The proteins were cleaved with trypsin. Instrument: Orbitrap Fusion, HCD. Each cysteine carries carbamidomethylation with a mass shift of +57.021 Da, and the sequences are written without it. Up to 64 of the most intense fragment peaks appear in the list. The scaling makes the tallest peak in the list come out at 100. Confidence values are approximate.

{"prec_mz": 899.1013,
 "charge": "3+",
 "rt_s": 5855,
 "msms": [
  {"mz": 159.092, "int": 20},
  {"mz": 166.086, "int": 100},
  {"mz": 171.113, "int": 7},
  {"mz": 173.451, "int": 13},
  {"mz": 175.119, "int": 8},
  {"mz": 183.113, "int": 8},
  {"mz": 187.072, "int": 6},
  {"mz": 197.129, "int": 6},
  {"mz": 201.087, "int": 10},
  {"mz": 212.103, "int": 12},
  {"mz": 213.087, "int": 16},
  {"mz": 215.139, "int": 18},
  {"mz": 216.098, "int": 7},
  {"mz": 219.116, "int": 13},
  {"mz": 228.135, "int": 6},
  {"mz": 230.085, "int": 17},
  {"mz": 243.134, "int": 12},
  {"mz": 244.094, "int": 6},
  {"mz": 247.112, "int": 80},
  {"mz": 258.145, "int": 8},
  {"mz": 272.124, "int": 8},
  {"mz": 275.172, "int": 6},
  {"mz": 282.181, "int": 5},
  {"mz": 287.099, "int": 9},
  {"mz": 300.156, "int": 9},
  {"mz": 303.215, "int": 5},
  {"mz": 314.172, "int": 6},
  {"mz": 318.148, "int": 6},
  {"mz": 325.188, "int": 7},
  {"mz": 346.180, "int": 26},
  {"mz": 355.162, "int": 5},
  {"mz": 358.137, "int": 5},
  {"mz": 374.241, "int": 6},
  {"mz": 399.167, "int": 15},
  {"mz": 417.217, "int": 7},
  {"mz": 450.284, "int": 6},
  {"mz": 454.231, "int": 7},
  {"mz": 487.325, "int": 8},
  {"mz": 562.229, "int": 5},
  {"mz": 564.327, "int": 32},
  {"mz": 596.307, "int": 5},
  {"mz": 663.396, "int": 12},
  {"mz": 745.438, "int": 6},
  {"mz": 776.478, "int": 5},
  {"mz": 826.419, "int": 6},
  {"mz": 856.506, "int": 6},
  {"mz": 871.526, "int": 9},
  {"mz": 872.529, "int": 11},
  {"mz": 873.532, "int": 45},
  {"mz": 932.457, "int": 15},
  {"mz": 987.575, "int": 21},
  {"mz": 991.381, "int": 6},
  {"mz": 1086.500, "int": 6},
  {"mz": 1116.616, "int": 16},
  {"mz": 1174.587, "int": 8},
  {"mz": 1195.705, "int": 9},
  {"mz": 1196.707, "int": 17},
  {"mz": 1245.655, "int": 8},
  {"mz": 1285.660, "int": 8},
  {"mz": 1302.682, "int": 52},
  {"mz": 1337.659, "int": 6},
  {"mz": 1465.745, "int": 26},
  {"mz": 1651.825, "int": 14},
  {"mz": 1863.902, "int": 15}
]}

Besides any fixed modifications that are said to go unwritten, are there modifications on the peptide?
Yes, the peptide has oxidation on M2.

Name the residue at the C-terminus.
Lysine, written K.

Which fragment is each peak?
y2 at 303.215, y3 at 450.284, y4 at 564.327, y5 at 663.396, y6 at 776.478, y7 at 873.532, y8 at 987.575, y9 at 1116.616, y10 at 1245.655, y11 at 1302.682, y12 at 1465.745, y13 at 1651.825, y13^2 at 826.419, y15 at 1863.902, y15^2 at 932.457, b2 at 247.112, b3 at 346.180, b4 at 417.217, y7-NH3 at 856.506, y11-NH3 at 1285.660, b2-CH4SO at 183.113, b3-CH4SO at 282.181, a2 at 219.116, int VA at 171.113, int GE at 187.072, int AE at 201.087, int NP at 212.103, int PD at 213.087, int TN at 216.098, int EN at 244.094, int AEA at 272.124, int VAE at 300.156, int M[+15.9949]VA at 318.148, int NPL at 325.188, int PDW at 399.167, int ENPL at 454.231, int PDWY at 562.229, imm W at 159.092

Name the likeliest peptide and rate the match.
VM[+15.9949]VAEATNPDWYGEENPLVNFRK, probability 0.99

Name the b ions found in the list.
b2, b3 and b4.

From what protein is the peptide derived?
Lipoprotein (HMPREF0397_1998, D5RFL3), residues 48 to 70.

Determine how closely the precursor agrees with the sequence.
Computed m/z 899.0989, giving +2.7 ppm error.

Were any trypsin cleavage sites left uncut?
After R22; 1 in total.